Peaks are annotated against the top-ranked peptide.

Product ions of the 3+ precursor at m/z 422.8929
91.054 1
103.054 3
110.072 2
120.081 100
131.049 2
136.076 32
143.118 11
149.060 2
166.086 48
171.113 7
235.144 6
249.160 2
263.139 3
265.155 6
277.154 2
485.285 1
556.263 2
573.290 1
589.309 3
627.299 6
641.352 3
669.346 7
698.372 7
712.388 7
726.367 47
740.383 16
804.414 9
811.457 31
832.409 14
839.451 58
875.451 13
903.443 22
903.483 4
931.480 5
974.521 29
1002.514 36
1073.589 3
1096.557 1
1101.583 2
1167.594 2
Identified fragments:
y1 +F 166.086
y2 +V 265.155
y8 1096.557
y9 +A 1167.594
b2 +VA 171.113
b5 +FDR 589.309
b6 +H 726.367
b7 +L 839.451
b8 +Y 1002.514
b9 +V 1101.583
y7-H2O 931.480
a2 143.118
a6 698.372
a7 811.457
a8 974.521
a9 1073.589
int(YV-CO) 235.144
int(LY-CO) 249.160
int(YV) 263.139
int(LY) 277.154
int(FDRH) 556.263
H immonium 110.072
F immonium 120.081
Y immonium 136.076
Candidate peptides:
1. VAFDRHLYVF | firm
Mods: none
Elemental formula: C62H87N15O14
Mass error: +0.9 ppm
Explained intensity: 80%
Backbone bonds with an ion: 7 of 9
Protein's organism: Homo sapiens
Observed mass: 1265.657 Da
Order not shown by the fragments: F3-R5

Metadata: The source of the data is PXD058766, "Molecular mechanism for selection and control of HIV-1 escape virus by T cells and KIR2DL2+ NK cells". The study covers Homo sapiens and Human immunodeficiency virus 1. Experimental condition: strain: CD4.221-C*12:02; material: B lymphoblastoid cells; treatment: HIV-1 NL4-3 PolV472A infection; genotype: virus Pol V472A mutant; time: 3 days post infection; extract: HLA class I peptides (W6/32 immunoprecipitation); fraction: even fraction pool. A protease was not used on the sample before the peptides were measured. Note that the instrument was Q Exactive HF.